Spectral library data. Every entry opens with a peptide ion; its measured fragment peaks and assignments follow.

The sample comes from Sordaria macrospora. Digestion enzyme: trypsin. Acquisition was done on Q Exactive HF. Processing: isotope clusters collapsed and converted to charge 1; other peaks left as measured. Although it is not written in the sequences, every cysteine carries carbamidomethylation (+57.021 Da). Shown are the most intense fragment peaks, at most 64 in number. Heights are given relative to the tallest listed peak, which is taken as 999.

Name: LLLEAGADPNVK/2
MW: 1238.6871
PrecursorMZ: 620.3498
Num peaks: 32
86.097 999 immonium L/I
101.072 47
105.072 38
110.072 108
114.826 28
120.081 162
129.103 205 y1-H2O
130.087 39 y1-NH3
136.076 193
143.119 32
147.113 155 y1
155.082 41
169.135 41
175.119 35
185.166 33
199.181 489 a2
215.138 100 int. LE-CO
224.320 36
227.176 468 b2
243.135 156 int. LE
262.781 30
270.314 31
314.172 60 int. LEA
340.077 32
401.575 32
457.278 425 y4
700.362 44 y7
738.306 34
771.405 126 y8
900.437 68 y9
1013.528 48 y10
1033.901 44
Estimated probability: 99%

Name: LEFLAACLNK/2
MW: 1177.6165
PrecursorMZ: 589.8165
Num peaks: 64
129.103 831 y1-H2O
130.087 248 y1-NH3
133.061 103
136.076 624
141.067 47
143.118 60
144.080 51
147.076 52
147.113 370 y1
152.107 78
157.097 77
159.091 353
169.134 259
170.061 69
171.113 98
173.129 95
175.119 203
182.061 51
183.114 54
185.128 50
185.166 94
186.090 56
187.026 46
193.097 60
197.130 104
199.107 47
201.124 188
202.083 69
213.160 243
215.140 999 a2
221.129 79
226.120 51
229.120 50
233.128 72
233.165 243
243.109 81
243.134 733 b2
244.093 55
248.160 61
249.124 350
261.158 207 y2
277.118 307
303.111 51 int. AAC
305.071 45
313.723 47
328.116 163
345.214 717
374.242 67 y3
390.203 81 b3
459.258 62
526.244 84
534.271 68 y4
605.321 274
639.332 185
676.343 423 y6
752.412 181
789.430 94 y7
821.417 49
881.465 44
936.502 174 y8
937.493 72
1017.523 76
1110.185 43
1568.656 97
Estimated probability: 99%

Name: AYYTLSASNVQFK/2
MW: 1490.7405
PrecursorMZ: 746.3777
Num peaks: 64
110.072 42
120.081 396 immonium F
129.103 194 y1-H2O
130.087 111 y1-NH3
136.076 999 immonium Y
143.118 29
147.113 161 y1
157.077 40
159.092 118
175.120 141
183.150 38
185.071 120
185.165 34
187.144 46
199.181 388
203.082 105
207.113 381 a2
212.104 40
215.139 44
222.497 78
227.175 203
228.135 47
229.119 33
232.141 176
235.108 275 b2
237.124 50
240.099 38
247.108 95
258.145 50
265.118 93
275.170 78
286.119 305
294.181 46 y2
304.132 29
314.114 676
372.191 112
404.230 42 y3-H2O
405.216 39 y3-NH3
410.170 33
422.238 40 y3
427.198 446
464.248 240
481.208 37 b4-H2O
499.215 29 b4
512.285 40
521.309 31 y4
540.282 48
579.273 49
668.342 48
678.338 97
718.353 28
722.387 89 y6
793.416 92 y7
797.458 38
806.400 116
880.448 267 y8
917.435 39
934.455 171
993.546 38 y9
1045.499 90
1047.534 150
1094.576 100 y10
1160.620 129
1264.611 41
Estimated probability: 99%